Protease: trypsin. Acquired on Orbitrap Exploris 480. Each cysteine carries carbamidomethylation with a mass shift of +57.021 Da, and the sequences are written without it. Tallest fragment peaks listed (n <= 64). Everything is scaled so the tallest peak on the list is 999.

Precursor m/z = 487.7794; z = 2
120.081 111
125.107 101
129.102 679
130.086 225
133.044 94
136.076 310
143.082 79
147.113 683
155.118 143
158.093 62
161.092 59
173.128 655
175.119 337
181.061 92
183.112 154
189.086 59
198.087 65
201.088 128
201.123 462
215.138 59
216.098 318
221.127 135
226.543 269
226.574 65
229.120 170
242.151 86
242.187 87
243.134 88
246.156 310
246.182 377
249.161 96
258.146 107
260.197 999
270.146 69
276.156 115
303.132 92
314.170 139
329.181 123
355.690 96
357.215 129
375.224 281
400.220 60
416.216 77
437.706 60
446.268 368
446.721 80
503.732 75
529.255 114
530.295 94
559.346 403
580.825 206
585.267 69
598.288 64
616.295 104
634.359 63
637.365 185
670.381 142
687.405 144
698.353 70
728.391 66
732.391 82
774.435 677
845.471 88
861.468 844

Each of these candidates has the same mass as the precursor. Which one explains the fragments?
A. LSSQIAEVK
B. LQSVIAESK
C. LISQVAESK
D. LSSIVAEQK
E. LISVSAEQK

A; LSSQIAEVK.

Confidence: 0.99
Assignments: 129.102 -> y1-H2O | 130.086 -> y1-NH3 | 147.113 -> y1 | 173.128 -> a2 | 183.112 -> b2-H2O | 198.087 -> int(SQ-H2O) | 201.088 -> int(AE) | 201.123 -> b2 | 216.098 -> int(SQ) | 229.120 -> int(EV) | 242.151 -> int(QI) | 246.182 -> y2 | 270.146 -> b3-H2O | 303.132 -> int(SSQ) | 314.170 -> int(IAE) | 329.181 -> int(SQI) | 357.215 -> y3-H2O | 375.224 -> y3 | 400.220 -> int(SQIA) | 416.216 -> b4 | 559.346 -> y5 | 670.381 -> y6-NH3 | 687.405 -> y6 | 774.435 -> y7 | 861.468 -> y8